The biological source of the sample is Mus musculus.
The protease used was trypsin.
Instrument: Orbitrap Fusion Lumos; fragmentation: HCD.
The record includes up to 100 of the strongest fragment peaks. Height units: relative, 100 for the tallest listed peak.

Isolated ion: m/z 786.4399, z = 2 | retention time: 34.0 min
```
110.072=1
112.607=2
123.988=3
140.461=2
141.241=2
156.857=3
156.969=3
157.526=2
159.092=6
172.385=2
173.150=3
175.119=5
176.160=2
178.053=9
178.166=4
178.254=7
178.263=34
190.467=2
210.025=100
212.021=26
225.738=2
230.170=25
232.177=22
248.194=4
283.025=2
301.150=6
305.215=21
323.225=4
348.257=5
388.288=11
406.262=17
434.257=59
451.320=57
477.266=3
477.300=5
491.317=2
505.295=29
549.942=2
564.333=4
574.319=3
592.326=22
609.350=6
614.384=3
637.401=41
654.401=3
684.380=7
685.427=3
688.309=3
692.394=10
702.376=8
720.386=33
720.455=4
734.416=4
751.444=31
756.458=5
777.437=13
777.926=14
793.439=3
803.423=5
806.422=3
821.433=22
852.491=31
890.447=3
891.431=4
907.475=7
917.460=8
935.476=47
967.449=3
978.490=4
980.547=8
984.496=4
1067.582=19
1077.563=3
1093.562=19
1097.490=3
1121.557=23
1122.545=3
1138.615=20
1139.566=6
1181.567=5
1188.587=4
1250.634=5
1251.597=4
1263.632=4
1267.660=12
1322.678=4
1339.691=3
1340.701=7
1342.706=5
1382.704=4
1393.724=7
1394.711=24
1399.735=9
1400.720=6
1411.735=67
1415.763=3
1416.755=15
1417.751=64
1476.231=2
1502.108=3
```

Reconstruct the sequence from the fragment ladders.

Precursor m/z 786.4399 at 2+ works out to 1570.865 Da neutral mass.

Series: y; read from: C-terminus; start: water plus a proton (19.018):
y1 451.320: +432.302 = K(+304.21)
y2 637.401: +186.081 = W
y3 751.444: +114.043 = N
y4 852.491: +101.047 = T
y5 980.547: +128.056 = Q
y6 1067.582: +87.035 = S
y7 1138.615: +71.033 = A
Interval from the last y ion to the full peptide (MH+): 433.26 = E with the terminal +304.21

b series read N-terminus first; origin at a proton (1.007):
b1 434.257: +433.250 = E with the terminal +304.21
b2 505.295: +71.038 = A
b3 592.326: +87.031 = S
b4 720.386: +128.060 = Q
b5 821.433: +101.047 = T
b6 935.476: +114.043 = N
b7 1121.557: +186.081 = W
Delta (MH+ - H2O - last b): 432.30 = K(+304.21)

Peptide: (+304.21)-EASQTNWK(+304.21) | calculated mass: 1570.860 Da.

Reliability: 99%
Peak labels: b1+ at 434.257, y1+ at 451.320, b6+ at 935.476, y2+ at 637.401, b4+ at 720.386, y3+ at 751.444, y4+ at 852.491, b2+ at 505.295, b7+ at 1121.557, b5+ at 821.433, b3+ at 592.326, intact tag at 305.215, y7+ at 1138.615, y6+ at 1067.582, a7+ at 1093.562, a1+ at 406.262, precursor-NH3++ at 777.926, precursor-H2O++ at 777.437, a4+ at 692.394, b4-H2O+ at 702.376, y5+ at 980.547, b6-H2O+ at 917.460, imm W at 159.092, a2+ at 477.300, b5-H2O+ at 803.423, y3-NH3+ at 734.416, a3+ at 564.333, a5+ at 793.439, b3-H2O+ at 574.319